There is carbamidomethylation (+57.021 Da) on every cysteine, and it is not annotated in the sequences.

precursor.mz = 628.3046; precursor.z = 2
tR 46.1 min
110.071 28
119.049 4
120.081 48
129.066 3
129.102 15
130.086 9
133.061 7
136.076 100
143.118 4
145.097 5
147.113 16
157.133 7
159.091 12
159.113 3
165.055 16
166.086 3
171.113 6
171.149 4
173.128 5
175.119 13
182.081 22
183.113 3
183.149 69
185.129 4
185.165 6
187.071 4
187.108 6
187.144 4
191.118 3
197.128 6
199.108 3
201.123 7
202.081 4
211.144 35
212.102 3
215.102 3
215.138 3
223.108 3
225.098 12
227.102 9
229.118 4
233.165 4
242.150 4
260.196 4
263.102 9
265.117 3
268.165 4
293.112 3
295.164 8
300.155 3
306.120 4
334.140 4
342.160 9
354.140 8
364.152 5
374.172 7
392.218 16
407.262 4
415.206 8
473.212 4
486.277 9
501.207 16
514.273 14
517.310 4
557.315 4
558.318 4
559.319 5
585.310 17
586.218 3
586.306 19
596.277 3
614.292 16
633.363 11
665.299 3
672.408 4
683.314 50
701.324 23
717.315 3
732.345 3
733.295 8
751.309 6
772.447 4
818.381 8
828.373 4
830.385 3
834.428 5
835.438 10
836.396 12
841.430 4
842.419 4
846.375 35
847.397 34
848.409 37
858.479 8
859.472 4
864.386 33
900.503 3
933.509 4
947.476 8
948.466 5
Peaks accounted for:
110.071,imm(H)
120.081,imm(F)
136.076,imm(Y)
182.081,y1
225.098,b2
295.164,y2
342.160,b6-H2O^2
354.140,b3
364.152,int(SEF)
392.218,y3
473.212,a4
501.207,b4
596.277,b5-H2O
614.292,b5
683.314,b6-H2O
701.324,b6
836.396,a7
846.375,b7-H2O
864.386,b7
Proposed peptide: HSEFISYPIY
Conf.: 0.99
Not ruled out: n/a
Modified residues: none | Formula: C61H82N12O17 | Theoretical neutral mass: 1254.5921 Da | Backbone bonds with an ion: 8 of 9 | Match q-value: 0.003 | Precursor neutral mass: 1254.595 Da | Order not fixed by the main ion series: H1-S2

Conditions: Digested with trypsin. MS/MS on Q Exactive, fragmentation by HCD.